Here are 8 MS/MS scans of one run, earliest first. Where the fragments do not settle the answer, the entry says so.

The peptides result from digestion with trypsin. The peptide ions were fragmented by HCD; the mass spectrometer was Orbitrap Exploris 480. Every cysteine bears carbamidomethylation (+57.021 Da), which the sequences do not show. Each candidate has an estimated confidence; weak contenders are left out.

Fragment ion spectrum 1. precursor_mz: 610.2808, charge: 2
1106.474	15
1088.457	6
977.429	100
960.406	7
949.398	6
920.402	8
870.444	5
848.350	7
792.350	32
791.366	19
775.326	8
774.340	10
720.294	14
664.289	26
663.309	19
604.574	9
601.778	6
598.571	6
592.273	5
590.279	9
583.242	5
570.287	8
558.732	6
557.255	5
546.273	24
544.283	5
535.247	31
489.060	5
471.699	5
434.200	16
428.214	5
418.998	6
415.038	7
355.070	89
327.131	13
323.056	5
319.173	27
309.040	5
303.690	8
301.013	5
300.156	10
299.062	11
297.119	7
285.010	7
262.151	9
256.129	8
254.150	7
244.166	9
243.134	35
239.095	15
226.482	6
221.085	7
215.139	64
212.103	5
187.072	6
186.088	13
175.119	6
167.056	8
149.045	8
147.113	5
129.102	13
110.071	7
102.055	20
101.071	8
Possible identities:
1) LEGQQ[+0.9840]QTDGSR, probability 55%
2) LEGQQQ[+0.9840]TDGSR, probability 40%
Peak labels for the first candidate:
1106.474	15 [y10]
1088.457	6 [y10-H2O]
977.429	100 [y9]
960.406	7 [y9-NH3]
949.398	6 [?]
920.402	8 [y8]
870.444	5 [?]
848.350	7 [?]
792.350	32 [y7]
791.366	19 [?]
775.326	8 [y7-NH3]
774.340	10 [y7-H2O]
720.294	14 [?]
664.289	26 [?]
663.309	19 [y6]
604.574	9 [?]
601.778	6 [?]
598.571	6 [?]
592.273	5 [?]
590.279	9 [?]
583.242	5 [?]
570.287	8 [?]
558.732	6 [?]
557.255	5 [b5]
546.273	24 [?]
544.283	5 [?]
535.247	31 [y5]
489.060	5 [?]
471.699	5 [?]
434.200	16 [y4]
428.214	5 [b4]
418.998	6 [?]
415.038	7 [?]
355.070	89 [?]
327.131	13 [?]
323.056	5 [?]
319.173	27 [y3]
309.040	5 [?]
303.690	8 [?]
301.013	5 [?]
300.156	10 [b3]
299.062	11 [?]
297.119	7 [?]
285.010	7 [?]
262.151	9 [y2]
256.129	8 [?]
254.150	7 [?]
244.166	9 [?]
243.134	35 [b2]
239.095	15 [?]
226.482	6 [?]
221.085	7 [?]
215.139	64 [a2]
212.103	5 [?]
187.072	6 [EG internal]
186.088	13 [GQ internal]
175.119	6 [y1]
167.056	8 [?]
149.045	8 [?]
147.113	5 [?]
129.102	13 [?]
110.071	7 [?]
102.055	20 [E immonium]
101.071	8 [Q immonium]

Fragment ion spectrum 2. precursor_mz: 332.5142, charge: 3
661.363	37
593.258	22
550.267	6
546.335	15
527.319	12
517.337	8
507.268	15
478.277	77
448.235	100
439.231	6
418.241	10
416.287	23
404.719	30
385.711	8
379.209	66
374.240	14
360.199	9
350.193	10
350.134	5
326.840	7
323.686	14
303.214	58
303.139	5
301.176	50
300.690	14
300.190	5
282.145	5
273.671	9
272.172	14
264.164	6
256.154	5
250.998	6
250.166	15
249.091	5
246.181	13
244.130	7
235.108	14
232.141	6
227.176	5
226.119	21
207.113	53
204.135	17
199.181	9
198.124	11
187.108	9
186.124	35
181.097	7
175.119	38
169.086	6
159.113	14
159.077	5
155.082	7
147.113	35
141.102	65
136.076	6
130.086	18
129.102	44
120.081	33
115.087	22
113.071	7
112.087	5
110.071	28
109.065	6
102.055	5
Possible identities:
1) [+26.0157]-AQASTHGIGK, probability 85%
Peak labels:
661.363	37 [?]
593.258	22 [?]
550.267	6 [?]
546.335	15 [?]
527.319	12 [?]
517.337	8 [?]
507.268	15 [?]
478.277	77 [?]
448.235	100 [?]
439.231	6 [?]
418.241	10 [?]
416.287	23 [?]
404.719	30 [?]
385.711	8 [y8++]
379.209	66 [?]
374.240	14 [y4]
360.199	9 [?]
350.193	10 [y7++]
350.134	5 [?]
326.840	7 [parent-NH3+++]
323.686	14 [?]
303.214	58 [?]
303.139	5 [b6-NH3++]
301.176	50 [?]
300.690	14 [?]
300.190	5 [y3-NH3]
282.145	5 [?]
273.671	9 [?]
272.172	14 [?]
264.164	6 [?]
256.154	5 [y5++]
250.998	6 [?]
250.166	15 [?]
249.091	5 [?]
246.181	13 [?]
244.130	7 [?]
235.108	14 [?]
232.141	6 [?]
227.176	5 [?]
226.119	21 [b2]
207.113	53 [?]
204.135	17 [y2]
199.181	9 [?]
198.124	11 [a2]
187.108	9 [y2-NH3]
186.124	35 [y2-H2O]
181.097	7 [?]
175.119	38 [?]
169.086	6 [?]
159.113	14 [y3++]
159.077	5 [?]
155.082	7 [?]
147.113	35 [y1]
141.102	65 [?]
136.076	6 [?]
130.086	18 [y1-NH3]
129.102	44 [y1-H2O]
120.081	33 [?]
115.087	22 [?]
113.071	7 [?]
112.087	5 [?]
110.071	28 [H immonium]
109.065	6 [?]
102.055	5 [?]

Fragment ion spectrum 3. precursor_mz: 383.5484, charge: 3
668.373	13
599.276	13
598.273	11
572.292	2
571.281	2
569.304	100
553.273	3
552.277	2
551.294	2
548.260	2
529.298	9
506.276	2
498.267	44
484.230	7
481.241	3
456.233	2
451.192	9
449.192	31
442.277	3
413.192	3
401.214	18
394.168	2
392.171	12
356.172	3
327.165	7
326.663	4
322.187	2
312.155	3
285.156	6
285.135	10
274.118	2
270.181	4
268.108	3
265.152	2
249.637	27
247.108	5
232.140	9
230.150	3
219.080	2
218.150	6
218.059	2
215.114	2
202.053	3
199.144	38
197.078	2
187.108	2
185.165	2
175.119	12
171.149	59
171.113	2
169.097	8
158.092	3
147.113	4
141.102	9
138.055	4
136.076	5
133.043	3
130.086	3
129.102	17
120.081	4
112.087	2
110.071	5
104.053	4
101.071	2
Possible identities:
1) QYVTKPVDAK, probability 35%
Peak labels:
668.373	13 [?]
599.276	13 [?]
598.273	11 [?]
572.292	2 [?]
571.281	2 [?]
569.304	100 [?]
553.273	3 [?]
552.277	2 [?]
551.294	2 [?]
548.260	2 [?]
529.298	9 [y5]
506.276	2 [?]
498.267	44 [?]
484.230	7 [?]
481.241	3 [?]
456.233	2 [?]
451.192	9 [?]
449.192	31 [?]
442.277	3 [?]
413.192	3 [?]
401.214	18 [?]
394.168	2 [?]
392.171	12 [?]
356.172	3 [?]
327.165	7 [?]
326.663	4 [?]
322.187	2 [?]
312.155	3 [?]
285.156	6 [?]
285.135	10 [?]
274.118	2 [b2-H2O]
270.181	4 [?]
268.108	3 [?]
265.152	2 [y5++]
249.637	27 [?]
247.108	5 [?]
232.140	9 [?]
230.150	3 [?]
219.080	2 [?]
218.150	6 [y2]
218.059	2 [?]
215.114	2 [?]
202.053	3 [?]
199.144	38 [?]
197.078	2 [?]
187.108	2 [?]
185.165	2 [?]
175.119	12 [?]
171.149	59 [?]
171.113	2 [?]
169.097	8 [?]
158.092	3 [?]
147.113	4 [y1]
141.102	9 [?]
138.055	4 [?]
136.076	5 [Y immonium]
133.043	3 [?]
130.086	3 [y1-NH3]
129.102	17 [y1-H2O]
120.081	4 [?]
112.087	2 [?]
110.071	5 [?]
104.053	4 [?]
101.071	2 [a1]

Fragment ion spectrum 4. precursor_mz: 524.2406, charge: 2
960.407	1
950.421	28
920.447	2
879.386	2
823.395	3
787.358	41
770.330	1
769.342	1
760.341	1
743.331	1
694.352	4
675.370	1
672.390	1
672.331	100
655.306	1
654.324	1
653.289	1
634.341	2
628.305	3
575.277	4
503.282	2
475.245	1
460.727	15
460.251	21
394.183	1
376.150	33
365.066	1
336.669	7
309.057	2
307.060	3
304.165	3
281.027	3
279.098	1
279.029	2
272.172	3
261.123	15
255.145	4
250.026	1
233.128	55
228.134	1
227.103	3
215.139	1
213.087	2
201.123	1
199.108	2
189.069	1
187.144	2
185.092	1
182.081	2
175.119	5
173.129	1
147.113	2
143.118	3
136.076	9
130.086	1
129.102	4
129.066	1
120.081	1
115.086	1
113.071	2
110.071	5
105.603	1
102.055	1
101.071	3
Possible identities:
1) PYDPDSTPR, probability 99%
Peak labels:
960.407	1 [?]
950.421	28 [y8]
920.447	2 [?]
879.386	2 [?]
823.395	3 [?]
787.358	41 [y7]
770.330	1 [y7-NH3]
769.342	1 [y7-H2O]
760.341	1 [?]
743.331	1 [?]
694.352	4 [?]
675.370	1 [?]
672.390	1 [?]
672.331	100 [y6]
655.306	1 [y6-NH3]
654.324	1 [y6-H2O]
653.289	1 [?]
634.341	2 [?]
628.305	3 [?]
575.277	4 [y5]
503.282	2 [?]
475.245	1 [?]
460.727	15 [?]
460.251	21 [y4]
394.183	1 [y7++]
376.150	33 [b3]
365.066	1 [?]
336.669	7 [y6++]
309.057	2 [?]
307.060	3 [?]
304.165	3 [?]
281.027	3 [?]
279.098	1 [YD internal]
279.029	2 [?]
272.172	3 [y2]
261.123	15 [b2]
255.145	4 [y2-NH3]
250.026	1 [?]
233.128	55 [a2]
228.134	1 [?]
227.103	3 [?]
215.139	1 [?]
213.087	2 [DP internal]
201.123	1 [?]
199.108	2 [TP internal]
189.069	1 [?]
187.144	2 [?]
185.092	1 [DP-CO internal]
182.081	2 [?]
175.119	5 [y1]
173.129	1 [?]
147.113	2 [?]
143.118	3 [?]
136.076	9 [Y immonium]
130.086	1 [?]
129.102	4 [?]
129.066	1 [?]
120.081	1 [?]
115.086	1 [?]
113.071	2 [?]
110.071	5 [?]
105.603	1 [?]
102.055	1 [?]
101.071	3 [?]

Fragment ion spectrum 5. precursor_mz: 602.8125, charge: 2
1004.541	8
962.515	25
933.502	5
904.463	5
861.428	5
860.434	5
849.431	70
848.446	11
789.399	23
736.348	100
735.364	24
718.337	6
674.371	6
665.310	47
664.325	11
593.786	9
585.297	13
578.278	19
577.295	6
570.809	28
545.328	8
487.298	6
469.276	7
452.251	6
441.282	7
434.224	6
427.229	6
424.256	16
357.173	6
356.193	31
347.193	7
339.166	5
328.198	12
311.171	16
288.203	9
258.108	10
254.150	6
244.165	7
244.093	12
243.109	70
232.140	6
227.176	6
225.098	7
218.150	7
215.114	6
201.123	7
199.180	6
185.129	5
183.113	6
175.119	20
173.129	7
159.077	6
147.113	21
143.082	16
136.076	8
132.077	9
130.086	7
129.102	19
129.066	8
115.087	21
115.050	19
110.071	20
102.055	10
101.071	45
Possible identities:
1) GGQLLASGSSAQ[+0.9840]K, probability 98%
Peak labels:
1004.541	8 [?]
962.515	25 [y10]
933.502	5 [?]
904.463	5 [?]
861.428	5 [?]
860.434	5 [?]
849.431	70 [y9]
848.446	11 [?]
789.399	23 [?]
736.348	100 [y8]
735.364	24 [?]
718.337	6 [y8-H2O]
674.371	6 [?]
665.310	47 [y7]
664.325	11 [?]
593.786	9 [?]
585.297	13 [?]
578.278	19 [y6]
577.295	6 [?]
570.809	28 [?]
545.328	8 [?]
487.298	6 [?]
469.276	7 [b5]
452.251	6 [b5-NH3]
441.282	7 [a5]
434.224	6 [y4]
427.229	6 [?]
424.256	16 [?]
357.173	6 [?]
356.193	31 [b4]
347.193	7 [y3]
339.166	5 [b4-NH3]
328.198	12 [a4]
311.171	16 [?]
288.203	9 [?]
258.108	10 [?]
254.150	6 [?]
244.165	7 [?]
244.093	12 [?]
243.109	70 [b3]
232.140	6 [?]
227.176	6 [LL internal]
225.098	7 [b3-H2O]
218.150	7 [?]
215.114	6 [a3]
201.123	7 [?]
199.180	6 [LL-CO internal]
185.129	5 [LA internal]
183.113	6 [?]
175.119	20 [?]
173.129	7 [?]
159.077	6 [AS internal]
147.113	21 [y1]
143.082	16 [?]
136.076	8 [?]
132.077	9 [?]
130.086	7 [y1-NH3]
129.102	19 [y1-H2O]
129.066	8 [?]
115.087	21 [?]
115.050	19 [b2]
110.071	20 [?]
102.055	10 [?]
101.071	45 [Q immonium]

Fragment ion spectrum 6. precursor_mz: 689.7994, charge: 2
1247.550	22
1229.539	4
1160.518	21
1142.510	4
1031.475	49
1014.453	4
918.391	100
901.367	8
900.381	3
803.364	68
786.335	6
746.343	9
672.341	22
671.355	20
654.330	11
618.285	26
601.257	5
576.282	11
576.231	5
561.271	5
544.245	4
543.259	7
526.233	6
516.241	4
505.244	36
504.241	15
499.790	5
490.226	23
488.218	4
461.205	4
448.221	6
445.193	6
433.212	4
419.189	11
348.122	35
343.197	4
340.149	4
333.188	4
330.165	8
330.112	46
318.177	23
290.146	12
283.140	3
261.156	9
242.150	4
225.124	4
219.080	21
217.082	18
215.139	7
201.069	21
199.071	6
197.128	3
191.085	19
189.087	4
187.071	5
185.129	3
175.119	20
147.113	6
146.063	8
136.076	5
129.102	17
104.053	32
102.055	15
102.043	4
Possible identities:
1) ESELDGQQAEDR picked at isotope +2, probability 99%
Peak labels:
1247.550	22 [y11]
1229.539	4 [y11-H2O]
1160.518	21 [y10]
1142.510	4 [y10-H2O]
1031.475	49 [y9]
1014.453	4 [y9-NH3]
918.391	100 [y8]
901.367	8 [y8-NH3]
900.381	3 [y8-H2O]
803.364	68 [y7]
786.335	6 [y7-NH3]
746.343	9 [y6]
672.341	22 [?]
671.355	20 [?]
654.330	11 [?]
618.285	26 [y5]
601.257	5 [y5-NH3]
576.282	11 [?]
576.231	5 [?]
561.271	5 [?]
544.245	4 [?]
543.259	7 [?]
526.233	6 [?]
516.241	4 [y9++]
505.244	36 [?]
504.241	15 [?]
499.790	5 [?]
490.226	23 [y4]
488.218	4 [?]
461.205	4 [?]
448.221	6 [?]
445.193	6 [SELD internal]
433.212	4 [?]
419.189	11 [y3]
348.122	35 [?]
343.197	4 [?]
340.149	4 [?]
333.188	4 [?]
330.165	8 [SEL internal]
330.112	46 [?]
318.177	23 [?]
290.146	12 [y2]
283.140	3 [?]
261.156	9 [?]
242.150	4 [?]
225.124	4 [?]
219.080	21 [?]
217.082	18 [b2]
215.139	7 [?]
201.069	21 [?]
199.071	6 [b2-H2O]
197.128	3 [?]
191.085	19 [?]
189.087	4 [a2]
187.071	5 [?]
185.129	3 [?]
175.119	20 [y1]
147.113	6 [?]
146.063	8 [?]
136.076	5 [?]
129.102	17 [?]
104.053	32 [?]
102.055	15 [a1]
102.043	4 [?]

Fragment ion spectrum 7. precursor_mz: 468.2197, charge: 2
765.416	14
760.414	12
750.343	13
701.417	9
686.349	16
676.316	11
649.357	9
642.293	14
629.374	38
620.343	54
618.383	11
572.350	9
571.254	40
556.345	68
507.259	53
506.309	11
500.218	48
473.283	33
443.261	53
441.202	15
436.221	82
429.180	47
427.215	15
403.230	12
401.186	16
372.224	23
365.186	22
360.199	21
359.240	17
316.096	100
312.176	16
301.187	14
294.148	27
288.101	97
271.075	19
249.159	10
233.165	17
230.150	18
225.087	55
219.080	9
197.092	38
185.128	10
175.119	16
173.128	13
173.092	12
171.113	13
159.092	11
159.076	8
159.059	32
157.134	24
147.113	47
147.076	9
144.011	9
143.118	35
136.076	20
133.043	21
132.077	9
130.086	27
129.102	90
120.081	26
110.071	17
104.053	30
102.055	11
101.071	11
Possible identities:
1) [+26.0157]-CELAAAM[+15.9949]K, probability 90%
Peak labels:
765.416	14 [?]
760.414	12 [?]
750.343	13 [?]
701.417	9 [?]
686.349	16 [?]
676.316	11 [?]
649.357	9 [?]
642.293	14 [b6]
629.374	38 [?]
620.343	54 [y6]
618.383	11 [?]
572.350	9 [?]
571.254	40 [b5]
556.345	68 [y6-CH4SO]
507.259	53 [y5]
506.309	11 [?]
500.218	48 [b4]
473.283	33 [?]
443.261	53 [y5-CH4SO]
441.202	15 [?]
436.221	82 [y4]
429.180	47 [b3]
427.215	15 [?]
403.230	12 [?]
401.186	16 [a3]
372.224	23 [y4-CH4SO]
365.186	22 [y3]
360.199	21 [?]
359.240	17 [?]
316.096	100 [b2]
312.176	16 [?]
301.187	14 [y3-CH4SO]
294.148	27 [y2]
288.101	97 [a2]
271.075	19 [?]
249.159	10 [?]
233.165	17 [?]
230.150	18 [y2-CH4SO]
225.087	55 [?]
219.080	9 [AM[+15.9949] internal]
197.092	38 [?]
185.128	10 [LA internal]
175.119	16 [?]
173.128	13 [?]
173.092	12 [?]
171.113	13 [?]
159.092	11 [?]
159.076	8 [?]
159.059	32 [a1]
157.134	24 [LA-CO internal]
147.113	47 [y1]
147.076	9 [?]
144.011	9 [?]
143.118	35 [?]
136.076	20 [?]
133.043	21 [C(cam) immonium]
132.077	9 [?]
130.086	27 [y1-NH3]
129.102	90 [y1-H2O]
120.081	26 [?]
110.071	17 [?]
104.053	30 [M immonium]
102.055	11 [E immonium]
101.071	11 [?]

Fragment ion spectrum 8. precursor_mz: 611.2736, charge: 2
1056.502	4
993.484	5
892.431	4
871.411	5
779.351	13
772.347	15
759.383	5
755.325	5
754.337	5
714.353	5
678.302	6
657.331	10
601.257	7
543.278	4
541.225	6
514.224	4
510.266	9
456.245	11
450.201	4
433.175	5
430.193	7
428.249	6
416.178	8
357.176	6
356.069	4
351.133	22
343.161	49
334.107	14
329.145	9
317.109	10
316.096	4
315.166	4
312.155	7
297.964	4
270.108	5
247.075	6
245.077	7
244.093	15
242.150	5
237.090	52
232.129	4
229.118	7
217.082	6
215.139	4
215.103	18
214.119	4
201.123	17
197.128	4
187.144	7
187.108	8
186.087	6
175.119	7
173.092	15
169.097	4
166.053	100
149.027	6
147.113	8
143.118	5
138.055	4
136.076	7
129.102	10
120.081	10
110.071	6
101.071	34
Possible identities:
1) VDQLSNDVNAM[+15.9949], probability 99%
Peak labels:
1056.502	4 [b10]
993.484	5 [?]
892.431	4 [?]
871.411	5 [b8]
779.351	13 [?]
772.347	15 [b7]
759.383	5 [?]
755.325	5 [b7-NH3]
754.337	5 [b7-H2O]
714.353	5 [?]
678.302	6 [?]
657.331	10 [?]
601.257	7 [?]
543.278	4 [b5]
541.225	6 [?]
514.224	4 [?]
510.266	9 [?]
456.245	11 [b4]
450.201	4 [y4]
433.175	5 [y4-NH3]
430.193	7 [LSND internal]
428.249	6 [a4]
416.178	8 [SNDV internal]
357.176	6 [DQL internal]
356.069	4 [?]
351.133	22 [y3]
343.161	49 [b3]
334.107	14 [y3-NH3]
329.145	9 [NDV internal]
317.109	10 [SND internal]
316.096	4 [?]
315.166	4 [a3]
312.155	7 [?]
297.964	4 [?]
270.108	5 [?]
247.075	6 [?]
245.077	7 [?]
244.093	15 [DQ internal]
242.150	5 [QL internal]
237.090	52 [y2]
232.129	4 [?]
229.118	7 [?]
217.082	6 [?]
215.139	4 [?]
215.103	18 [b2]
214.119	4 [VN internal]
201.123	17 [LS internal]
197.128	4 [?]
187.144	7 [?]
187.108	8 [a2]
186.087	6 [NA internal]
175.119	7 [?]
173.092	15 [y2-CH4SO]
169.097	4 [?]
166.053	100 [y1]
149.027	6 [?]
147.113	8 [?]
143.118	5 [?]
138.055	4 [?]
136.076	7 [?]
129.102	10 [?]
120.081	10 [?]
110.071	6 [?]
101.071	34 [Q immonium]